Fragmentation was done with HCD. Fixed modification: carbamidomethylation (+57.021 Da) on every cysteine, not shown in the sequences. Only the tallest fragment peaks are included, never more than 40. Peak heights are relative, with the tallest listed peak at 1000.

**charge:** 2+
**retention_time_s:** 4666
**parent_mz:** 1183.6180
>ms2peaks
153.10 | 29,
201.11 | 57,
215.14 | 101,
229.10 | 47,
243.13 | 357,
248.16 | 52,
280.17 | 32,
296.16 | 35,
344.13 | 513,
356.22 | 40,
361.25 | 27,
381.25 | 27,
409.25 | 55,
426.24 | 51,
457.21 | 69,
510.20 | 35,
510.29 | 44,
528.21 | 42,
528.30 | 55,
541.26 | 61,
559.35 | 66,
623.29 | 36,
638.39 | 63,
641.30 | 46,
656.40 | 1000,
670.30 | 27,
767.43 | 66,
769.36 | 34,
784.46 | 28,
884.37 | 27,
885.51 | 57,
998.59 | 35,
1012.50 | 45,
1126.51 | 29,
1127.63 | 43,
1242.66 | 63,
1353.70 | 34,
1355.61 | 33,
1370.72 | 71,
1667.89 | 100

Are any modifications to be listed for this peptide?
Yes, the peptide bears deamidation on N11.

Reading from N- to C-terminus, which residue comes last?
K, that is, lysine.

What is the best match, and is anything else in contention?
IEIPMDPSIQN(deam)ELTQPPTITK
Confidence in the match: secure, 98%

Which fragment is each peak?
y2 at 248.16 | y3 at 361.25 | y5 at 559.35 | y6 at 656.40 | y7 at 784.46 | y8 at 885.51 | y9 at 998.59 | y10 at 1127.63 | y11 at 1242.66 | y12 at 1370.72 | y15 at 1667.89 | b2 at 243.13 | b3 at 356.22 | y6-H2O at 638.39 | y7-NH3 at 767.43 | y12-NH3 at 1353.70 | a2 at 215.14 | int PM-CO at 201.11 | int PM at 229.10 | int PPT at 296.16 | int PMD at 344.13 | int PPTI at 409.25 | int PSIQ at 426.24 | int IPMD at 457.21 | int PPTIT at 510.29 | int PMDPS at 528.21 | int PSIQN(deam) at 541.26 | int PMDPSI at 641.30 | int PSIQN(deam)E at 670.30

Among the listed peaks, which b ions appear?
b2 and b3.

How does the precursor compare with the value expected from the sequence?
The deviation from the calculated m/z of 1183.6116 is +5.4 ppm.

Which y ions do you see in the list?
y2, y3, y5, y6, y7, y8, y9, y10, y11, y12 and y15.